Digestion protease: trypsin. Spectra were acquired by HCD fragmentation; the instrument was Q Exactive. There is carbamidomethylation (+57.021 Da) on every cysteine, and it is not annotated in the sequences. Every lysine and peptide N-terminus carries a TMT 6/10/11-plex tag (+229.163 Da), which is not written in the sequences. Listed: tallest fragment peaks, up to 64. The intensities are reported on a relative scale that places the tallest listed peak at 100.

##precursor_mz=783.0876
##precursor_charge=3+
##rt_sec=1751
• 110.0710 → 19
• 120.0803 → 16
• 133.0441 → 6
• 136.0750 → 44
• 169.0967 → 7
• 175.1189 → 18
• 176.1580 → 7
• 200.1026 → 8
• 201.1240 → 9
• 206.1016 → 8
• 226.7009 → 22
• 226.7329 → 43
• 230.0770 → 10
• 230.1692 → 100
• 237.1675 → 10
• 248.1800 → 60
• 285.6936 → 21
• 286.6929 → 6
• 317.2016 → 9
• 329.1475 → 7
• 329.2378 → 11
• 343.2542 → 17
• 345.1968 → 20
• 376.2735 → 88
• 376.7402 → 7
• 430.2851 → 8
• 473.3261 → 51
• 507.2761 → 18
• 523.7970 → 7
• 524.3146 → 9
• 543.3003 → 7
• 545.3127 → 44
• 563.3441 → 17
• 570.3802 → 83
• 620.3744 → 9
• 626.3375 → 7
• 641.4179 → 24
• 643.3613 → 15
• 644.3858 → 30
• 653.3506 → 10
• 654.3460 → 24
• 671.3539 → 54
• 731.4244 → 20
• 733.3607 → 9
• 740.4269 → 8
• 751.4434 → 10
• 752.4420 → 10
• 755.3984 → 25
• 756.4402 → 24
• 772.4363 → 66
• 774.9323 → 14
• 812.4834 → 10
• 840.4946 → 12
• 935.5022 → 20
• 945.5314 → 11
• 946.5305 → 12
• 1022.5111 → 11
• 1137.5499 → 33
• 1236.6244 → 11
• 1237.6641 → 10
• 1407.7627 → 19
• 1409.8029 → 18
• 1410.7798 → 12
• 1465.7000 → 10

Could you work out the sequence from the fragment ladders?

Given a precursor m/z of 783.0876 and a charge of 3+, the neutral mass equals 2346.241 Da.

y series read C-terminus first; origin at water plus a proton (19.018):
y1 376.2735: +357.2557 = K(+229.16)
y2 473.3261: +97.0526 = P
y3 570.3802: +97.0541 = P
y4 641.4179: +71.0377 = A
From the last y ion to the intact peptide (MH+): 1705.83 = residues not identified by this step

Take a proton (1.007) as the start and read the b series from the N-terminus:
b1 317.2016: +316.1943 = S with the terminal +229.16
b2 430.2851: +113.0835 = L/I
b3 545.3127: +115.0276 = D
b4 644.3858: +99.0731 = V
b5 772.4363: +128.0505 = Q
b6 935.5022: +163.0659 = Y
b8 1137.5499: +202.0477 = a gap that fits D + S (order open)
b9 1236.6244: +99.0745 = V
b11 1465.7000: +229.0756 = a gap that fits D + N (order open)

Joining the ladders at b 1465.7000 and y 641.4179: 241.14 = a gap that fits L/I + Q (order open)

Reading, N- to C-terminus: SLDVQY(202.0477 Da)V(229.0756 Da)(241.14 Da)APPK (unresolved stretches are given as masses). Mass does not tell L from I, so L stands for either.

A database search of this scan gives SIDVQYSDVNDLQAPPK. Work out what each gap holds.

202.0477 Da is SD, whose residues add up to 202.059.
229.0756 Da is ND, whose residues add up to 229.070.
241.14 Da is LQ, whose residues add up to 241.143.
Its calculated mass is 2346.247 Da, and the precursor gives 2346.241.

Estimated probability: 99%
Peaks accounted for:
136.08	Imm-Y
169.10	int(AP)
200.10	int(QA)
230.08	int(ND)
230.17	tag ion
237.17	y2 2+
285.69	y3 2+
317.20	b1
329.15	int(DVN)
376.27	y1
430.29	b2
473.33	y2
545.31	b3
570.38	y3
641.42	y4
644.39	b4
752.44	y5-NH3
772.44	b5
935.50	b6
1137.55	b8
1236.62	b9
1465.70	b11